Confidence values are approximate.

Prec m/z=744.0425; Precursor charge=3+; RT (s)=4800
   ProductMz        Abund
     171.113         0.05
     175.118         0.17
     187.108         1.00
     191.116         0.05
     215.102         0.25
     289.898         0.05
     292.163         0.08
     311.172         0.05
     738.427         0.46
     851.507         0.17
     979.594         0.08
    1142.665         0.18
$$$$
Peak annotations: 175.118 -> y_1+, 738.427 -> y_7+, 851.507 -> y_8+, 979.594 -> y_9+, 1142.665 -> y_10+, 215.102 -> b_2+, 187.108 -> a_2+, 171.113 -> int(VA), 292.163 -> int(YK)
Rank 1: DVEDGVADGMVYKLPLAANPR
Match probability: 90%
Modified residues: none
Intensity explained: 94%
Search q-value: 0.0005

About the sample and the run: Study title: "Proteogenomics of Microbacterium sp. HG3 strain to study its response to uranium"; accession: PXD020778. The sample comes from Microbacterium sp. Sample conditions: strain: HG3. Digestion was done with trypsin. Acquisition was done on Q Exactive HF.